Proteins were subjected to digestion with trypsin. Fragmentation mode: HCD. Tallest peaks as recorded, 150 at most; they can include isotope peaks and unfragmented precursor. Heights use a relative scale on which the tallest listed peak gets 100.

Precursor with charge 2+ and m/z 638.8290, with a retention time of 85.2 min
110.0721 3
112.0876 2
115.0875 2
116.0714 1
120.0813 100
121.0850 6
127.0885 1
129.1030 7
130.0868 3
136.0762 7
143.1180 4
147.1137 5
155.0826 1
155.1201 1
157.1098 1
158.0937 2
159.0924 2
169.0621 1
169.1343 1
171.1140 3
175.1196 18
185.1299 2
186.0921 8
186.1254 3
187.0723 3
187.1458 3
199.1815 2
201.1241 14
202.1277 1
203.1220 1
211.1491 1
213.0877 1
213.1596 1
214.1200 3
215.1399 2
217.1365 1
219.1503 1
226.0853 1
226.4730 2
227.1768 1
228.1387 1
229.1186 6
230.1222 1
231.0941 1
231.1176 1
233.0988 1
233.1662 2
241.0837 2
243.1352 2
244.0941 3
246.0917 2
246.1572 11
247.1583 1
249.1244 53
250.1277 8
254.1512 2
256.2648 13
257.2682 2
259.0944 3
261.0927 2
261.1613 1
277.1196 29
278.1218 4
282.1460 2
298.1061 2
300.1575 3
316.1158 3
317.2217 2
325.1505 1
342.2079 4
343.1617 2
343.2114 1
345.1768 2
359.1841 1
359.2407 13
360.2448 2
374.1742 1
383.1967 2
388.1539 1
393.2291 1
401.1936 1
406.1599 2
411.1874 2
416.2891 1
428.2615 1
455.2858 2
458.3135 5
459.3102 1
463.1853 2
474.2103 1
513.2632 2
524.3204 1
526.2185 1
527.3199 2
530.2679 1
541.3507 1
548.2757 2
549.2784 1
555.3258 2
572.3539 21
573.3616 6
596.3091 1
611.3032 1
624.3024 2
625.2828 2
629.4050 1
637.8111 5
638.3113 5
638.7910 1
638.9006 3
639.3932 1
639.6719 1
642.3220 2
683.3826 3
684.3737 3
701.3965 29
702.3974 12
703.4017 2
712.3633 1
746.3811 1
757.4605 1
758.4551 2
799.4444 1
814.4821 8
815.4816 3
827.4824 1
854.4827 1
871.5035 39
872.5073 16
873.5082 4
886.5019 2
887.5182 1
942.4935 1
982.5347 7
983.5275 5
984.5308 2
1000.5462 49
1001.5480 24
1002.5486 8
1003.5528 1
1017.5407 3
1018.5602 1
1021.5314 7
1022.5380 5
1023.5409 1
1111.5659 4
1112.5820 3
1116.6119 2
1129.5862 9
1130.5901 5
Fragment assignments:
mz,ion
175.1196,y1 +R
246.1572,y2 +A
359.2407,y3 +I
458.3135,y4 +V
572.3539,y5 +N
701.3965,y6 +E
814.4821,y7 +L
871.5035,y8 +G
1000.5462,y9 +E
1129.5862,y10 +E
277.1196,b2 +FE
406.1599,b3 +E
463.1853,b4 +G
157.1098,y1-H2O
158.0937,y1-NH3
555.3258,y5-NH3
683.3826,y6-H2O
684.3737,y6-NH3
854.4827,y8-NH3
982.5347,y9-H2O
388.1539,b3-H2O
249.1244,a2
143.1180,int GL-CO
169.0621,int EG-H2O
171.1140,int GL
185.1299,int IA
186.1254,int NV-CO
187.0723,int EG
213.1596,int VI
214.1200,int NV
215.1399,int LE-CO
226.0853,int EN-H2O
241.0837,int EE-H2O
243.1352,int LE
244.0941,int EN
259.0944,int EE
282.1460,int EGL-H2O
298.1061,int EEG-H2O
300.1575,int EGL
316.1158,int EEG
325.1505,int ENV-H2O
343.1617,int ENV
112.0876,imm. R-NH3
120.0813,imm. F
121.0850,imm. F iso1
247.1583,y2 iso1
250.1277,a2 iso1
278.1218,b2 iso1
360.2448,y3 iso1
573.3616,y5 iso1
702.3974,y6 iso1
703.4017,y6 iso2
815.4816,y7 iso1
872.5073,y8 iso1
873.5082,y8 iso2
1001.5480,y9 iso1
1002.5486,y9 iso2
1003.5528,y9 iso3
1130.5901,y10 iso1
Proposed sequence: FEEGLENVIAR
Chance of being right: 99%
Calculated mass: 1275.6459 Da
Precursor error: -1.9 ppm
Backbone bonds with an ion: 10 of 10
Measured neutral mass: 1275.643 Da